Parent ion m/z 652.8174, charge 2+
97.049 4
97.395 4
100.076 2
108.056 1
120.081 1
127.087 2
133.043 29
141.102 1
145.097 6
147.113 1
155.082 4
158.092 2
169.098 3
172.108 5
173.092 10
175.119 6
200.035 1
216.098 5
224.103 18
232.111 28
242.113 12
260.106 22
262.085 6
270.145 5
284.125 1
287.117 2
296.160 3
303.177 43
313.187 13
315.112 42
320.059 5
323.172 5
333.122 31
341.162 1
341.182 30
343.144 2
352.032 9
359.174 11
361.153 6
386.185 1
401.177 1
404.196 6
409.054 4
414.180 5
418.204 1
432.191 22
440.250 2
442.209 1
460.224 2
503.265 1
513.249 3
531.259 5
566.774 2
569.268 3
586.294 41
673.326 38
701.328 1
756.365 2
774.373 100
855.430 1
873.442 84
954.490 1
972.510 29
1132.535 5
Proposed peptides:
1. ATC(cam)VVTSPADGAR 99%
Monoisotopic mass: 1303.6190 Da
Intensity explained: 81%
Bond coverage: 9 of 12
From protein: Galactokinase (PLOB_00005514, A0ABN8QF69)
Measured neutral mass: 1303.620 Da
Order taken from the database: A1-T2, P8-A9, G11-A12
Peaks accounted for:
133.043,Imm-C(cam)
141.102,internal PA-CO
145.097,a(2)
155.082,b(2)-H2O
158.092,y(1)-NH3
169.098,internal PA
173.092,b(2)
175.119,y(1)
232.111,internal C(cam)V-CO
260.106,internal C(cam)V
262.085,internal TC(cam)
284.125,internal PAD
303.177,y(3)
315.112,b(3)-H2O
333.122,b(3)
343.144,internal TC(cam)V-H2O
359.174,internal C(cam)VV
361.153,internal TC(cam)V
401.177,y(4)-NH3
404.196,a(4)
414.180,b(4)-H2O
418.204,y(4)
432.191,b(4)
460.224,internal TC(cam)VV
503.265,a(5)
513.249,b(5)-H2O
531.259,b(5)
566.774,y(11)++
569.268,y(6)-NH3
586.294,y(6)
673.326,y(7)
701.328,b(7)-H2O
756.365,y(8)-H2O
774.373,y(8)
855.430,y(9)-H2O
873.442,y(9)
972.510,y(10)
1132.535,y(11)

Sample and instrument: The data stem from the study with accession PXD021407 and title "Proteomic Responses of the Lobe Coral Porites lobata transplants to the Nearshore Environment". Taxonomy: Porites lobata. Recorded for this sample: material: coral fragment; extract: host S9 post-mitochondrial protein fraction, tryptic digest. The proteins were cleaved with trypsin. The measurements used Q Exactive as the mass spectrometer and HCD for fragmentation.